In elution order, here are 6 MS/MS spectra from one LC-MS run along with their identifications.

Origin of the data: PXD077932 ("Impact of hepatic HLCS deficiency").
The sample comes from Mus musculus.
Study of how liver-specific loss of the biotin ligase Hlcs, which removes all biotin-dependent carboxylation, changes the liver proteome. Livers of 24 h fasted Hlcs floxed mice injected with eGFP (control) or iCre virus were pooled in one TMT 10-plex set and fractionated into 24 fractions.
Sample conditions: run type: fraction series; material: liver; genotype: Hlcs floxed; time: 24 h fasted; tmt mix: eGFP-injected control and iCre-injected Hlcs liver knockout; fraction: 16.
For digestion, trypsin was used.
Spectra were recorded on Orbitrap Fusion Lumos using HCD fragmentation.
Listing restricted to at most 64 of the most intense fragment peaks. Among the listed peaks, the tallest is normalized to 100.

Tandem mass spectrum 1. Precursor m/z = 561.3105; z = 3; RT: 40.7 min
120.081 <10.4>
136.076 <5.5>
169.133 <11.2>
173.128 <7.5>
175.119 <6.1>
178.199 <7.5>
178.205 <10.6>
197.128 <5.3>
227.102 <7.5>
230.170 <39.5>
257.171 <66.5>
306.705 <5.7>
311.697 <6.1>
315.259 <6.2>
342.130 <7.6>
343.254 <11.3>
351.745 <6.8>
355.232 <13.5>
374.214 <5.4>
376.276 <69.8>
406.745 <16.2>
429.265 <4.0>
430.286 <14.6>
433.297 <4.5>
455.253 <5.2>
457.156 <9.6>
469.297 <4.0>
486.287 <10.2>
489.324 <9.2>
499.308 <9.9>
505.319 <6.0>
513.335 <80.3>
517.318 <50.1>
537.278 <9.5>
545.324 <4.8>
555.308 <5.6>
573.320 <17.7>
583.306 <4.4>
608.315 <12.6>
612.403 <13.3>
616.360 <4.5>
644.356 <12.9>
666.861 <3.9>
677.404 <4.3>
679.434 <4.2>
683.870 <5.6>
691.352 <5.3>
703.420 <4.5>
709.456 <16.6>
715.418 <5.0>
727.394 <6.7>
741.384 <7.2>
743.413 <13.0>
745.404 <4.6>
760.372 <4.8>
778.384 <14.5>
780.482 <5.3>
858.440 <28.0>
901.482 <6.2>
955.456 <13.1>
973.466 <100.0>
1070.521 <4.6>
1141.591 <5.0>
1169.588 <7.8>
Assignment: (+229.16)-LSSPEDDPVHK(+229.16), probability 0.99
Intensity explained: 71%
Bonds covered: 9 of 10
Organism: Mus musculus
Order not fixed by the main ion series: P4-E5
Annotation:
120.081 <10.4> ?
136.076 <5.5> ?
169.133 <11.2> int PV-CO
173.128 <7.5> ?
175.119 <6.1> ?
178.199 <7.5> ?
178.205 <10.6> ?
197.128 <5.3> int PV
227.102 <7.5> int PE
230.170 <39.5> whole tag
257.171 <66.5> y2 2+
306.705 <5.7> y3 2+
311.697 <6.1> ?
315.259 <6.2> a1
342.130 <7.6> int PED
343.254 <11.3> b1
351.745 <6.8> ?
355.232 <13.5> y4 2+
374.214 <5.4> ?
376.276 <69.8> y1
406.745 <16.2> ?
429.265 <4.0> ?
430.286 <14.6> b2
433.297 <4.5> ?
455.253 <5.2> ?
457.156 <9.6> int PEDD
469.297 <4.0> ?
486.287 <10.2> ?
489.324 <9.2> a3
499.308 <9.9> b3-H2O
505.319 <6.0> ?
513.335 <80.3> y2
517.318 <50.1> b3
537.278 <9.5> ?
545.324 <4.8> ?
555.308 <5.6> parent-H2O 3+
573.320 <17.7> ?
583.306 <4.4> y8 2+
608.315 <12.6> ?
612.403 <13.3> y3
616.360 <4.5> ?
644.356 <12.9> ?
666.861 <3.9> ?
677.404 <4.3> ?
679.434 <4.2> ?
683.870 <5.6> ?
691.352 <5.3> ?
703.420 <4.5> ?
709.456 <16.6> y4
715.418 <5.0> a5
727.394 <6.7> ?
741.384 <7.2> ?
743.413 <13.0> b5
745.404 <4.6> ?
760.372 <4.8> ?
778.384 <14.5> ?
780.482 <5.3> ?
858.440 <28.0> b6
901.482 <6.2> ?
955.456 <13.1> b7-H2O
973.466 <100.0> b7
1070.521 <4.6> b8
1141.591 <5.0> a9
1169.588 <7.8> b9

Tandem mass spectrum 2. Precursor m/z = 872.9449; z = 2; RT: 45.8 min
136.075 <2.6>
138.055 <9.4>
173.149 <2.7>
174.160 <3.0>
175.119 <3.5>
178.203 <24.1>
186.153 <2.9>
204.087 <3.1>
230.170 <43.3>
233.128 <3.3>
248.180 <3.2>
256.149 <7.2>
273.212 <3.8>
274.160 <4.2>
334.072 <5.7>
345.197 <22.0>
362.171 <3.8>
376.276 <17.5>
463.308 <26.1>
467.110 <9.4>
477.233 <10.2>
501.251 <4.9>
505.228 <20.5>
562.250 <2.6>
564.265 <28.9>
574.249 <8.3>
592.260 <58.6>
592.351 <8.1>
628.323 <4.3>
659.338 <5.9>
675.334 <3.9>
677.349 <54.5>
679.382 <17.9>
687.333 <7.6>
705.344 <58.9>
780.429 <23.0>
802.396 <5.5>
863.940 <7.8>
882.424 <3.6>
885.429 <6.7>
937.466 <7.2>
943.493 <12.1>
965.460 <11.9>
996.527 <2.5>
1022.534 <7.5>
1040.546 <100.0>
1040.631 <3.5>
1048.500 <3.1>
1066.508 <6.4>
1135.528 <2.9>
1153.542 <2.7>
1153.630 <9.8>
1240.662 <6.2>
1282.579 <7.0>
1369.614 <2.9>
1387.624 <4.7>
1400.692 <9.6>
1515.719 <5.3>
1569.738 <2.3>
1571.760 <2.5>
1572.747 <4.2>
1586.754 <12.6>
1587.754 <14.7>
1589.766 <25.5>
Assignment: (+229.16)-DC(+57.02)SLPYTSESK(+229.16), probability 0.99
Intensity explained: 76%
Bonds covered: 10 of 10
Organism: Mus musculus
Order not fixed by the main ion series: none
Annotation:
136.075 <2.6> Imm-Y
138.055 <9.4> ?
173.149 <2.7> ?
174.160 <3.0> ?
175.119 <3.5> ?
178.203 <24.1> ?
186.153 <2.9> ?
204.087 <3.1> ?
230.170 <43.3> whole tag
233.128 <3.3> ?
248.180 <3.2> ?
256.149 <7.2> ?
273.212 <3.8> ?
274.160 <4.2> ?
334.072 <5.7> ?
345.197 <22.0> b1
362.171 <3.8> int PYT
376.276 <17.5> y1
463.308 <26.1> y2
467.110 <9.4> ?
477.233 <10.2> a2
501.251 <4.9> ?
505.228 <20.5> b2
562.250 <2.6> ?
564.265 <28.9> a3
574.249 <8.3> b3-H2O
592.260 <58.6> b3
592.351 <8.1> y3
628.323 <4.3> ?
659.338 <5.9> ?
675.334 <3.9> ?
677.349 <54.5> a4
679.382 <17.9> y4
687.333 <7.6> b4-H2O
705.344 <58.9> b4
780.429 <23.0> y5
802.396 <5.5> b5
863.940 <7.8> parent-H2O 2+
882.424 <3.6> ?
885.429 <6.7> ?
937.466 <7.2> a6
943.493 <12.1> y6
965.460 <11.9> b6
996.527 <2.5> ?
1022.534 <7.5> y7-H2O
1040.546 <100.0> y7
1040.631 <3.5> ?
1048.500 <3.1> b7-H2O
1066.508 <6.4> b7
1135.528 <2.9> b8-H2O
1153.542 <2.7> b8
1153.630 <9.8> y8
1240.662 <6.2> y9
1282.579 <7.0> b9
1369.614 <2.9> b10
1387.624 <4.7> ?
1400.692 <9.6> y10
1515.719 <5.3> ?
1569.738 <2.3> ?
1571.760 <2.5> ?
1572.747 <4.2> ?
1586.754 <12.6> ?
1587.754 <14.7> ?
1589.766 <25.5> ?

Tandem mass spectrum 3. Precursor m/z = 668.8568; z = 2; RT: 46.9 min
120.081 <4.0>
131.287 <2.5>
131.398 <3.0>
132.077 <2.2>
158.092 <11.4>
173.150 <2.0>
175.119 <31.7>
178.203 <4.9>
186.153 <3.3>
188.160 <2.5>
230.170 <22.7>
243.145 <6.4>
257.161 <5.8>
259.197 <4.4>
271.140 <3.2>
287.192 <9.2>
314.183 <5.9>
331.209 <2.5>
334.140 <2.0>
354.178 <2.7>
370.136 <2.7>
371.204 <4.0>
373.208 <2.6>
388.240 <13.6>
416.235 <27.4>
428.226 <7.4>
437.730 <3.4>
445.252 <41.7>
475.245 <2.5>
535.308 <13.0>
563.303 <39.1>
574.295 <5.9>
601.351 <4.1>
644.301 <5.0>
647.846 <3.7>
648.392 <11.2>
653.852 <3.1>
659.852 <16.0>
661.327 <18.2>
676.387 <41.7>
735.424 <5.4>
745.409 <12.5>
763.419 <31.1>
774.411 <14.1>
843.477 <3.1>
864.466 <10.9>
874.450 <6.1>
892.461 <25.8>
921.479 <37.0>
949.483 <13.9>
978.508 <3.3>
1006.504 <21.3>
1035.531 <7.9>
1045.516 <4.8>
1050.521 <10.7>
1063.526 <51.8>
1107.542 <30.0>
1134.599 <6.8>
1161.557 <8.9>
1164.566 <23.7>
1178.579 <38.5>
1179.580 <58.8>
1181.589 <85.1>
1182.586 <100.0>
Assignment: (+229.16)-GEFLSEGGGVR, probability 0.99
Intensity explained: 60%
Bonds covered: 10 of 10
Organism: Mus musculus
Order not fixed by the main ion series: none
Annotation:
120.081 <4.0> Imm-F
131.287 <2.5> ?
131.398 <3.0> ?
132.077 <2.2> ?
158.092 <11.4> y1-NH3
173.150 <2.0> ?
175.119 <31.7> y1
178.203 <4.9> ?
186.153 <3.3> ?
188.160 <2.5> ?
230.170 <22.7> whole tag
243.145 <6.4> ?
257.161 <5.8> y2-NH3
259.197 <4.4> a1
271.140 <3.2> int GGGV
287.192 <9.2> b1
314.183 <5.9> y3-NH3
331.209 <2.5> y3
334.140 <2.0> ?
354.178 <2.7> ?
370.136 <2.7> ?
371.204 <4.0> y4-NH3
373.208 <2.6> ?
388.240 <13.6> a2
416.235 <27.4> b2
428.226 <7.4> y5-NH3
437.730 <3.4> ?
445.252 <41.7> y5
475.245 <2.5> ?
535.308 <13.0> a3
563.303 <39.1> b3
574.295 <5.9> y6
601.351 <4.1> ?
644.301 <5.0> y7-NH3
647.846 <3.7> ?
648.392 <11.2> a4
653.852 <3.1> ?
659.852 <16.0> parent-H2O 2+
661.327 <18.2> y7
676.387 <41.7> b4
735.424 <5.4> a5
745.409 <12.5> b5-H2O
763.419 <31.1> b5
774.411 <14.1> y8
843.477 <3.1> ?
864.466 <10.9> a6
874.450 <6.1> b6-H2O
892.461 <25.8> b6
921.479 <37.0> y9
949.483 <13.9> b7
978.508 <3.3> a8
1006.504 <21.3> b8
1035.531 <7.9> a9
1045.516 <4.8> b9-H2O
1050.521 <10.7> y10
1063.526 <51.8> b9
1107.542 <30.0> ?
1134.599 <6.8> ?
1161.557 <8.9> ?
1164.566 <23.7> ?
1178.579 <38.5> ?
1179.580 <58.8> ?
1181.589 <85.1> ?
1182.586 <100.0> ?

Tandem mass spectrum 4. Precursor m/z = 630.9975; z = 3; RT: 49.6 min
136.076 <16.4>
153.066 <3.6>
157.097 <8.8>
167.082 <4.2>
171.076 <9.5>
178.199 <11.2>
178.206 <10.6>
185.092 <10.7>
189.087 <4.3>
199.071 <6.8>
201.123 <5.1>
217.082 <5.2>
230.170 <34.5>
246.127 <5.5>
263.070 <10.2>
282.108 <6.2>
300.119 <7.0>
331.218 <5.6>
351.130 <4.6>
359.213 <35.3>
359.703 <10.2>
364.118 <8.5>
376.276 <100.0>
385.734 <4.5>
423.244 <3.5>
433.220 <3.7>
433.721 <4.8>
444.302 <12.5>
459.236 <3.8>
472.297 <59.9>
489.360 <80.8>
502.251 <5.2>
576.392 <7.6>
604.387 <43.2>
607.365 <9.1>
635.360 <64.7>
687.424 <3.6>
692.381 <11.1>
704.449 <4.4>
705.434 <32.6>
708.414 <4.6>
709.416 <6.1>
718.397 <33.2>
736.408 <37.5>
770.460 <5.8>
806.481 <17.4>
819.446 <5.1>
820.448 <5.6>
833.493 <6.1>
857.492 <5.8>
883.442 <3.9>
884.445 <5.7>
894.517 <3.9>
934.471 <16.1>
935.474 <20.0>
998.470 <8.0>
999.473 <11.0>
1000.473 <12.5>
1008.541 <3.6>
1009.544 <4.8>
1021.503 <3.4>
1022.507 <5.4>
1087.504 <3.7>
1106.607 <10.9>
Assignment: (+229.16)-EIYTM(+15.99)DSTTDIK(+229.16), probability 0.99
Intensity explained: 73%
Bonds covered: 11 of 11
Organism: Mus musculus
Order not fixed by the main ion series: none
Annotation:
136.076 <16.4> Imm-Y
153.066 <3.6> ?
157.097 <8.8> ?
167.082 <4.2> ?
171.076 <9.5> int ST-H2O
178.199 <11.2> ?
178.206 <10.6> ?
185.092 <10.7> ?
189.087 <4.3> int ST
199.071 <6.8> int TD-H2O
201.123 <5.1> ?
217.082 <5.2> int TD
230.170 <34.5> whole tag
246.127 <5.5> ?
263.070 <10.2> int M(+15.99)D
282.108 <6.2> ?
300.119 <7.0> ?
331.218 <5.6> a1
351.130 <4.6> ?
359.213 <35.3> b1
359.703 <10.2> ?
364.118 <8.5> int TM(+15.99)D
376.276 <100.0> y1
385.734 <4.5> ?
423.244 <3.5> ?
433.220 <3.7> ?
433.721 <4.8> ?
444.302 <12.5> a2
459.236 <3.8> ?
472.297 <59.9> b2
489.360 <80.8> y2
502.251 <5.2> ?
576.392 <7.6> ?
604.387 <43.2> y3
607.365 <9.1> a3
635.360 <64.7> b3
687.424 <3.6> y4-H2O
692.381 <11.1> ?
704.449 <4.4> ?
705.434 <32.6> y4
708.414 <4.6> a4
709.416 <6.1> ?
718.397 <33.2> b4-H2O
736.408 <37.5> b4
770.460 <5.8> ?
806.481 <17.4> y5
819.446 <5.1> b5-CH4SO
820.448 <5.6> ?
833.493 <6.1> ?
857.492 <5.8> ?
883.442 <3.9> b5
884.445 <5.7> ?
894.517 <3.9> ?
934.471 <16.1> b6-CH4SO
935.474 <20.0> ?
998.470 <8.0> b6
999.473 <11.0> ?
1000.473 <12.5> ?
1008.541 <3.6> y7
1009.544 <4.8> ?
1021.503 <3.4> b7-CH4SO
1022.507 <5.4> ?
1087.504 <3.7> ?
1106.607 <10.9> ?

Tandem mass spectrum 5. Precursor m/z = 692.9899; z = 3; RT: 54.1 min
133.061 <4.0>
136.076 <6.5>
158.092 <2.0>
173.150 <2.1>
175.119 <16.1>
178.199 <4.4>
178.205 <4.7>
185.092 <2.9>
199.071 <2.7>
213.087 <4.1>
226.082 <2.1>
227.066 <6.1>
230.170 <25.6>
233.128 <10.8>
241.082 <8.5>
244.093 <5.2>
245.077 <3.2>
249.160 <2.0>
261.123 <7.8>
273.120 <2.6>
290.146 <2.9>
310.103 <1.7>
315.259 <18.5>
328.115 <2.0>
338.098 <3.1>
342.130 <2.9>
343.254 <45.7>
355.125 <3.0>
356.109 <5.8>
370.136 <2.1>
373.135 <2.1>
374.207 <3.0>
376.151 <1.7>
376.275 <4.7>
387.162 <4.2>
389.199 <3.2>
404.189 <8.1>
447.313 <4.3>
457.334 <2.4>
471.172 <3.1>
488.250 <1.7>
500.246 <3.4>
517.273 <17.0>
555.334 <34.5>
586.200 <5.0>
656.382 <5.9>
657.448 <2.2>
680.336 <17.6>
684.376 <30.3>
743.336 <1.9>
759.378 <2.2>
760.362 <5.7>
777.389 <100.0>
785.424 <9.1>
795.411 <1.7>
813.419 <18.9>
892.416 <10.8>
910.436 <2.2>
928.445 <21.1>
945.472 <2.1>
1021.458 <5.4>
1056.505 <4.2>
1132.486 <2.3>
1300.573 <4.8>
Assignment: (+229.16)-IPDEEDQEDPYLNDR, probability 0.99
Intensity explained: 89%
Bonds covered: 13 of 14
Organism: Mus musculus
Order not fixed by the main ion series: P2-D3
Annotation:
133.061 <4.0> ?
136.076 <6.5> Imm-Y
158.092 <2.0> y1-NH3
173.150 <2.1> ?
175.119 <16.1> y1
178.199 <4.4> ?
178.205 <4.7> ?
185.092 <2.9> int PD-CO
199.071 <2.7> ?
213.087 <4.1> int PD
226.082 <2.1> ?
227.066 <6.1> int DE-H2O
230.170 <25.6> whole tag
233.128 <10.8> int PY-CO
241.082 <8.5> ?
244.093 <5.2> int DQ
245.077 <3.2> int DE
249.160 <2.0> ?
261.123 <7.8> int PY
273.120 <2.6> y2-NH3
290.146 <2.9> y2
310.103 <1.7> ?
315.259 <18.5> a1
328.115 <2.0> ?
338.098 <3.1> ?
342.130 <2.9> int PDE
343.254 <45.7> b1
355.125 <3.0> int EDQ-H2O
356.109 <5.8> ?
370.136 <2.1> ?
373.135 <2.1> int EDQ
374.207 <3.0> int PYL
376.151 <1.7> int DPY
376.275 <4.7> ?
387.162 <4.2> y3-NH3
389.199 <3.2> y6 2+
404.189 <8.1> y3
447.313 <4.3> ?
457.334 <2.4> ?
471.172 <3.1> int PDEE
488.250 <1.7> int PYLN
500.246 <3.4> y4-NH3
517.273 <17.0> y4
555.334 <34.5> b3
586.200 <5.0> int PDEED
656.382 <5.9> a4
657.448 <2.2> ?
680.336 <17.6> y5
684.376 <30.3> b4
743.336 <1.9> ?
759.378 <2.2> y6-H2O
760.362 <5.7> y6-NH3
777.389 <100.0> y6
785.424 <9.1> a5
795.411 <1.7> b5-H2O
813.419 <18.9> b5
892.416 <10.8> y7
910.436 <2.2> b6-H2O
928.445 <21.1> b6
945.472 <2.1> ?
1021.458 <5.4> y8
1056.505 <4.2> b7
1132.486 <2.3> y9-NH3
1300.573 <4.8> b9

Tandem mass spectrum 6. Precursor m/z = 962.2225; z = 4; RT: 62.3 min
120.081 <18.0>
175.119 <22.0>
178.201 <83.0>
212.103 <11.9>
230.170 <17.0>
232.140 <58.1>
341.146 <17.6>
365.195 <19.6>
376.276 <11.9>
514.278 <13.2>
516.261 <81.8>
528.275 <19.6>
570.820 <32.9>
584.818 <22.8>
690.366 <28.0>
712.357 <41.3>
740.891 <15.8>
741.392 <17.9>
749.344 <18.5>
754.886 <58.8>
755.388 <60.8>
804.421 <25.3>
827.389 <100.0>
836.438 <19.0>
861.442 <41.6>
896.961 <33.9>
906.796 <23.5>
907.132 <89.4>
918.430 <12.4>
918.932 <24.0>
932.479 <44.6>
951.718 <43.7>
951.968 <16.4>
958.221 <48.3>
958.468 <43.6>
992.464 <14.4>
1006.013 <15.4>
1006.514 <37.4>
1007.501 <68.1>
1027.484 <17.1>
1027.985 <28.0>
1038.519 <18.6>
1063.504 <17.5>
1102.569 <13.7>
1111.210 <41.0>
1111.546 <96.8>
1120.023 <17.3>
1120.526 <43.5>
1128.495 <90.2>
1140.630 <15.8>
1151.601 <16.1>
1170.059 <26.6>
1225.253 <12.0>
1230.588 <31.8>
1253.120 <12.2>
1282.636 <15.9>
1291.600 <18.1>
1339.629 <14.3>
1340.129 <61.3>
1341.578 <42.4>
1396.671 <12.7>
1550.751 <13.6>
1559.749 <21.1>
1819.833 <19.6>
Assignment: (+229.16)-GNDGRPTQLPNEVNAAFPLERPDWDYTTTEGR, probability 0.99
Intensity explained: 51%
Bonds covered: 15 of 31
Order not fixed by the main ion series: G1-D3, G4-R5, P6-Q8, P10-N11, P18-D23, W24-D25, Y26-E30
Annotation:
120.081 <18.0> Imm-F
175.119 <22.0> y1
178.201 <83.0> ?
212.103 <11.9> int PN
230.170 <17.0> whole tag
232.140 <58.1> y2
341.146 <17.6> int PNE
365.195 <19.6> b5 2+
376.276 <11.9> ?
514.278 <13.2> ?
516.261 <81.8> b3
528.275 <19.6> b8 2+
570.820 <32.9> ?
584.818 <22.8> b9 2+
690.366 <28.0> b11 2+
712.357 <41.3> b5-NH3
740.891 <15.8> ?
741.392 <17.9> ?
749.344 <18.5> ?
754.886 <58.8> b12 2+
755.388 <60.8> b12 2+ M+1
804.421 <25.3> b13 2+
827.389 <100.0> y7
836.438 <19.0> ?
861.442 <41.6> b14 2+
896.961 <33.9> b15 2+
906.796 <23.5> b23 3+
907.132 <89.4> ?
918.430 <12.4> y15 2+
918.932 <24.0> y15 2+ M+1
932.479 <44.6> b16 2+
951.718 <43.7> ?
951.968 <16.4> ?
958.221 <48.3> ?
958.468 <43.6> ?
992.464 <14.4> ?
1006.013 <15.4> b17 2+
1006.514 <37.4> ?
1007.501 <68.1> ?
1027.484 <17.1> y17 2+
1027.985 <28.0> y17 2+ M+1
1038.519 <18.6> b8-NH3
1063.504 <17.5> ?
1102.569 <13.7> b19-NH3 2+
1111.210 <41.0> ?
1111.546 <96.8> ?
1120.023 <17.3> y19 2+
1120.526 <43.5> y19 2+ M+1
1128.495 <90.2> y9
1140.630 <15.8> ?
1151.601 <16.1> b9-NH3
1170.059 <26.6> ?
1225.253 <12.0> ?
1230.588 <31.8> ?
1253.120 <12.2> ?
1282.636 <15.9> ?
1291.600 <18.1> ?
1339.629 <14.3> y23 2+
1340.129 <61.3> ?
1341.578 <42.4> ?
1396.671 <12.7> ?
1550.751 <13.6> ?
1559.749 <21.1> ?
1819.833 <19.6> ?